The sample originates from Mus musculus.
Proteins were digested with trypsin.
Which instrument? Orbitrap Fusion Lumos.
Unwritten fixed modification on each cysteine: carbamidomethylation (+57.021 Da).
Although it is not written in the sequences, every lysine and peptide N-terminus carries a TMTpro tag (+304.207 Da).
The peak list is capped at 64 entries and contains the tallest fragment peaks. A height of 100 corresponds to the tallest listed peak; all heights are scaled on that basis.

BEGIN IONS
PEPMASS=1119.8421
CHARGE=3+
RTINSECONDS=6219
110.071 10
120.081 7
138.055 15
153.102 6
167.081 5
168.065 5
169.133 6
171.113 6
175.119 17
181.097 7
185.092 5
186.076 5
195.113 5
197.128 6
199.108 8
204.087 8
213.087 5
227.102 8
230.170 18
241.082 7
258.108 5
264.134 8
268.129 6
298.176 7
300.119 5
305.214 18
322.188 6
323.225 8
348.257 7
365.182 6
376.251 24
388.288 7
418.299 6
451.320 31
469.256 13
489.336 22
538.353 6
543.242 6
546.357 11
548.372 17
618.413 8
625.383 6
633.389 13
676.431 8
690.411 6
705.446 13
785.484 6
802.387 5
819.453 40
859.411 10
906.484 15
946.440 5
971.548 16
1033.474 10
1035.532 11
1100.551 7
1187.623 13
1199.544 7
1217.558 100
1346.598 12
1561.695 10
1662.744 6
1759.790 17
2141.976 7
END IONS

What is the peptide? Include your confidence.
AIGSGESET(+79.97)PPSTPTSQEPSSSGGFEFFR - 85% or AIGSGESETPPST(+79.97)PTSQEPSSSGGFEFFR - 10%
Localization is not certain.

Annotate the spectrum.
1217.558	y11
819.453	b6
376.251	b1
489.336	b2
305.214	intact tag
1759.790	y16
175.119	y1
906.484	b7
469.256	y3
633.389	b4
1346.598	y12
546.357	b3
1035.532	b8
859.411	y7
1033.474	y9
1561.695	y14
199.108	int(TP)
227.102	int(EP)
181.097	int(TP-18)
2141.976	y20
348.257	a1
1199.544	y11-18
120.081	Imm-F
690.411	b5
1662.744	y15
322.188	y2
171.113	int(IG)
543.242	int(PTSQE)
167.081	int(PS-18)
195.113	int(PP)
258.108	int(QE)
185.092	int(PS)
946.440	y8
802.387	y6